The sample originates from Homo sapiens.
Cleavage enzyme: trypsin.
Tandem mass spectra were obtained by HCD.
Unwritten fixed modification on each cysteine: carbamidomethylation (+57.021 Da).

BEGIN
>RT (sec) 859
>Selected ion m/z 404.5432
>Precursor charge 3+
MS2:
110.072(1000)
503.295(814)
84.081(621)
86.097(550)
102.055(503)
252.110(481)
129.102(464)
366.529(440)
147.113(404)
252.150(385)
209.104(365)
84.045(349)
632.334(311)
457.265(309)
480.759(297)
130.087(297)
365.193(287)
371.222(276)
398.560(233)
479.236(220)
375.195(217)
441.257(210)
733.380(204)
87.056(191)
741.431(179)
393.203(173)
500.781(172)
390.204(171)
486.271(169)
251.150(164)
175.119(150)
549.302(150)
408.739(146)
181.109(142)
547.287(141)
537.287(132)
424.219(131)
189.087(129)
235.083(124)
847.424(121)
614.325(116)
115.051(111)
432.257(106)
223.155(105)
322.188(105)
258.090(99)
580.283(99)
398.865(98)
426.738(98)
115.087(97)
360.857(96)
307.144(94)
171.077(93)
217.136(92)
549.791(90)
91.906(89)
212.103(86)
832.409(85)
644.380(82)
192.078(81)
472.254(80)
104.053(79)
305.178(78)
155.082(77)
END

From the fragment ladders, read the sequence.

Precursor m/z = 404.5432, charge = 3+, neutral mass = 1210.608 Da.

y series, C-terminal end first, starting from the mass of water plus a proton (19.018):
y1 147.113: +128.095 = K
y3 432.257: +285.144 = a mass that would fit E + R, or V + W
y4 503.295: +71.038 = A
y5 632.334: +129.039 = E
y6 733.380: +101.046 = T
y7 847.424: +114.044 = N
Delta mass, final y ion to intact peptide (MH+): 364.19 = unidentified residues

Start at 1.007 (a proton) and follow the b series from the N-terminus:
b 115.051: +114.044 = tentatively N, or G + G
b 252.110: +137.059 = H
b 365.193: +113.083 = L/I
b 479.236: +114.043 = N
b 580.283: +101.047 = T

The steps fix [114.044 Da]HLNTEA[285.144 Da]K, where a mass stands for residues that they leave open. Read L as L or I.

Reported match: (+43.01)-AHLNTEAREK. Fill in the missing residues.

(+43.01)-A weighs 114.043, for the gap of 114.044.
RE weighs 285.144, for the gap of 285.144.
Peptide mass: 1210.605 Da (calculated).

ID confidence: 99%
Labelled peaks:
mz,ion
84.045,imm(E-H2O)
84.081,imm(K-NH3)
86.097,imm(L/I)
87.056,a1+
102.055,imm(E)
110.072,imm(H)
115.051,b1+
129.102,y1-H2O+
130.087,y1-NH3+
147.113,y1+
223.155,int(HL-CO)
251.150,int(HL)
252.110,b2+
252.150,y4++
365.193,b3+
366.529,y9+++
398.865,prec-NH3+++
424.219,y7++
432.257,y3+
479.236,b4+
480.759,y8++
486.271,y4-NH3+
503.295,y4+
580.283,b5+
614.325,y5-H2O+
632.334,y5+
733.380,y6+
847.424,y7+